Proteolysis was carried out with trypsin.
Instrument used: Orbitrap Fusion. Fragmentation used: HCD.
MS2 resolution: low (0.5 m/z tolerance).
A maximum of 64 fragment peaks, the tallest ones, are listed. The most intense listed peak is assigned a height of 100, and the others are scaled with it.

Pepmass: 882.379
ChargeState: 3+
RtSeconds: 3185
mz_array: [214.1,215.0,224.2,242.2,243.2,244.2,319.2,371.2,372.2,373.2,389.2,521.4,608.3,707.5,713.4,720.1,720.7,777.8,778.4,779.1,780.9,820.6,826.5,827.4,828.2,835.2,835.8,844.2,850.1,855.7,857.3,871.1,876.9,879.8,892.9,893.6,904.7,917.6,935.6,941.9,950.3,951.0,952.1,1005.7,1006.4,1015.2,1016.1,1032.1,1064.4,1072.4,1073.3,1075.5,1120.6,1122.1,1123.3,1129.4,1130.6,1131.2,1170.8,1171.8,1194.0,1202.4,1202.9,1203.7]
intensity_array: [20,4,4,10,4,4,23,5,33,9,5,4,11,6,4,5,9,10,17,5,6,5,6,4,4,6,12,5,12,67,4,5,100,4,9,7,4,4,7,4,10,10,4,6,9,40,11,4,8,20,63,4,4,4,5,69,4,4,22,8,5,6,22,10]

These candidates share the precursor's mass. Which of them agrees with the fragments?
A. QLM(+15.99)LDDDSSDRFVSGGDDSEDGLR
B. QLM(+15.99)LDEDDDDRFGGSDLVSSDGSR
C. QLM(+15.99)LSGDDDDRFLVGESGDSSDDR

B

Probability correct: 99%
Peak annotations: 319.2: y3; 521.4: y5; 608.3: y6; 707.5: y7; 820.6: y8; 935.6: y9; 720.7: y14++; 777.8: y15++; 835.8: y16++; 892.9: y17++; 950.3: y18++; 1015.2: y19++; 1072.4: y20++; 1129.4: y21++; 1202.9: y22++; 242.2: b2; 389.2: b3; 855.7: b15++; 244.2: y2-H2O; 224.2: b2-H2O; 371.2: b3-H2O; 372.2: b3-NH3; 1073.3: b9-H2O; 214.1: a2; 1006.4: y19-NH3++ or y19-H2O++; 373.2: b3-NH3 iso1